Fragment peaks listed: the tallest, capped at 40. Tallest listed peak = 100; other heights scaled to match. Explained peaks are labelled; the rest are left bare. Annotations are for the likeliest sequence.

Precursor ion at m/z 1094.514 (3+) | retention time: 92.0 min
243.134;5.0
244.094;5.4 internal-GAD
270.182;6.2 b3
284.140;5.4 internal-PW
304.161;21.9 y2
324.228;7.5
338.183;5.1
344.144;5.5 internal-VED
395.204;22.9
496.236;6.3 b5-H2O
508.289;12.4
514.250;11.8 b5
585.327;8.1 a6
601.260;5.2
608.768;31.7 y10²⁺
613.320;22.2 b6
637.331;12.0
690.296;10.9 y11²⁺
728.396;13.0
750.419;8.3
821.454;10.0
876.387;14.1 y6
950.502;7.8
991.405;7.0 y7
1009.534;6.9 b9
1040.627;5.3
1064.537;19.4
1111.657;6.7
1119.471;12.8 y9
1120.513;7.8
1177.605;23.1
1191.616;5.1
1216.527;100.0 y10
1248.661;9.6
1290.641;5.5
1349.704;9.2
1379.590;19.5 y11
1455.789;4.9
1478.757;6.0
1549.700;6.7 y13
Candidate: GLVEDVPWITSFTSAEGLYPGADFYFDER 0.90
PTMs: none
Chemical formula: C153H213N33O48
Theoretical neutral mass: 3280.5241 Da
Intensity explained: 59%
Source protein: Carboxylic ester hydrolase (PSYICH_LOCUS2120, A0A9P0CIA8)
Organism: Psylliodes chrysocephalus
Observed mass: 3280.520 Da
Order taken from the database: G1-V3, E4-D5, P7-I9, T10-E16, G17-L18, G21-A22, F24-D27, E28-R29

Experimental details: The sample material stems from Psylliodes chrysocephalus. Conditions of this sample: material: whole body, adult females (pool of 4). Protease for the digest: trypsin. Instrument: Q Exactive; fragmentation: HCD.